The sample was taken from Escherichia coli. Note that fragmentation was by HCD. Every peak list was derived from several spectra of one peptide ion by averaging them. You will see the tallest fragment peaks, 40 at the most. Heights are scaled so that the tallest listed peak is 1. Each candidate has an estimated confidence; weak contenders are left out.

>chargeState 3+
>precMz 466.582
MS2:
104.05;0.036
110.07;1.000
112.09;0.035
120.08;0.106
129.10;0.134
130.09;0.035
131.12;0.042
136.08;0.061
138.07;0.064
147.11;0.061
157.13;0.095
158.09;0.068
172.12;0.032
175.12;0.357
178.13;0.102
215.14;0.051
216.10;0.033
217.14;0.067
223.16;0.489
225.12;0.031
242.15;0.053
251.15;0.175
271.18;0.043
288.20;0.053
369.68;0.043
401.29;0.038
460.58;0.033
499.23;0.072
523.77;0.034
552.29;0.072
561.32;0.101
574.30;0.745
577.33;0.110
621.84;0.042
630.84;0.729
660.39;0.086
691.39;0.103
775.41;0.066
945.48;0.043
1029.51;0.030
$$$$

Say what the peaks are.
ion	m/z
y1 +R	175.12
y2 +L	288.20
y3 +I	401.29
y4 +C(+57.02)	561.32
y5 +V	660.39
y6 +D	775.41
y8++ +DR	523.77
y9++ +T	574.30
y10++ +I	630.84
b2 +HI	251.15
b6++	369.68
b8++ +VC(+57.02)	499.23
y1-NH3	158.09
y2-NH3	271.18
y8-NH3	1029.51
y10-H2O++	621.84
a2	223.16
precursor-H2O+++	460.58
internal IT	215.14
immonium H	110.07
immonium R-NH3	112.09

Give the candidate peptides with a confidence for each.
HITDRDVC(+57.02)ILR (confidence 0.99)

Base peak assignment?
Identity of m/z 110.07: immonium H - the immonium ion of histidine.

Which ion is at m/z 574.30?
You are looking at y9++ at m/z 574.30, which corresponds to the last 9 residues (TDRDVCILR), charge 2+.

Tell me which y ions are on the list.
y1, y2, y3, y4, y5, y6, y8, y9 and y10.